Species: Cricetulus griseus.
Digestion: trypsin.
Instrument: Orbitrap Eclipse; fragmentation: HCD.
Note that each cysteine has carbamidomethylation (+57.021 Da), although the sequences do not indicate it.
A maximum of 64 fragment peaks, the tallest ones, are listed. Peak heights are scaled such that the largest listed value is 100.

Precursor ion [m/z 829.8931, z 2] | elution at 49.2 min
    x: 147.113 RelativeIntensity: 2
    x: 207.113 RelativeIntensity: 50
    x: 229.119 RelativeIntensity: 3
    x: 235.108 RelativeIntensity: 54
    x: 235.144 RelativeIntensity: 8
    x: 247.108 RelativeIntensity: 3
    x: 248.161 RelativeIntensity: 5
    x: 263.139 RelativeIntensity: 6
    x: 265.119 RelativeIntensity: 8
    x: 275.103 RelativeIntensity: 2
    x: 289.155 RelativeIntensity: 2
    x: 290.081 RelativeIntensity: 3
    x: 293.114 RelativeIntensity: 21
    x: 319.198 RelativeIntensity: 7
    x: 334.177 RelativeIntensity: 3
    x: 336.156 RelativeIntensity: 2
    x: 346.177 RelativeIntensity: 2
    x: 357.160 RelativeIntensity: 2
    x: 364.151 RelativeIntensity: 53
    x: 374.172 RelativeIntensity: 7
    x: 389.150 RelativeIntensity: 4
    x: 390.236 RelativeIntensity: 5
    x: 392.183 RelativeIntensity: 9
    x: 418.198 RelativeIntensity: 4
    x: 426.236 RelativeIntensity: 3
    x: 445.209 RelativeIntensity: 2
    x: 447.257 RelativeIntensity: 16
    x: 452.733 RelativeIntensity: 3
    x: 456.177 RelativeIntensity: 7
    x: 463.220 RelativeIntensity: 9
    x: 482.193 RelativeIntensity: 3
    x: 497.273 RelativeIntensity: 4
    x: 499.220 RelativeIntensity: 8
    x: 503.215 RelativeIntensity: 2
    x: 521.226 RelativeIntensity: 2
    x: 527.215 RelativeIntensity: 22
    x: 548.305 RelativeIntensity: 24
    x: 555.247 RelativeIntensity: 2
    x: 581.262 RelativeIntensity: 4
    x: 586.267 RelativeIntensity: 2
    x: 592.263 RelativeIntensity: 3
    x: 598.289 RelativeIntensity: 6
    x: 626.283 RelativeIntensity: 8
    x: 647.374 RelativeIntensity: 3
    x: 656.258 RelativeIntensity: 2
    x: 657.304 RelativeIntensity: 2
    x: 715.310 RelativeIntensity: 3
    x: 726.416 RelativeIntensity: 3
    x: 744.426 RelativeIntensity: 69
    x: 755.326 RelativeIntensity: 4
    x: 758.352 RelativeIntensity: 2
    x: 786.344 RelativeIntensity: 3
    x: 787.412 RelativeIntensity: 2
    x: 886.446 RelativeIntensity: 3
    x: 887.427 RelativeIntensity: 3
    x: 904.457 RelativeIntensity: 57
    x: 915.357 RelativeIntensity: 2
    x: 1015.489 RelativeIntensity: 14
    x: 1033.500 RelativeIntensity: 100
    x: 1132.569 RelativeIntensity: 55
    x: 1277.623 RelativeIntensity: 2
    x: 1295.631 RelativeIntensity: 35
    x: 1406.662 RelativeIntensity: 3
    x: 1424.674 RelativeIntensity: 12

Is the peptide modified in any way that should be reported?
No, none to report.

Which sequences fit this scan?
AYEYVECPVTGAATK [99%]

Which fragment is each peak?
mz,ion
147.11,y1
207.11,a2
229.12,int. VE
235.11,b2
235.14,int. YV-CO
248.16,y2
263.14,int. YV
265.12,int. YE-CO
275.10,int. YE-H2O
290.08,int. EC
293.11,int. YE
319.20,y3
336.16,a3
357.16,int. CPV
364.15,b3
374.17,int. EYV-H2O
389.15,int. VEC
390.24,y4
392.18,int. EYV
426.24,int. PVTGA
447.26,y5
452.73,y9^2
456.18,int. YEY
497.27,int. PVTGAA
499.22,a4
521.23,int. EYVE
527.22,b4
548.31,y6
555.25,int. YEYV
598.29,a5
626.28,b5
647.37,y7
726.42,y8-H2O
744.43,y8
755.33,b6
886.45,y9-H2O
887.43,y9-NH3
904.46,y9
915.36,b7
1015.49,y10-H2O
1033.50,y10
1132.57,y11
1277.62,y12-H2O
1295.63,y12
1406.66,y13-H2O
1424.67,y13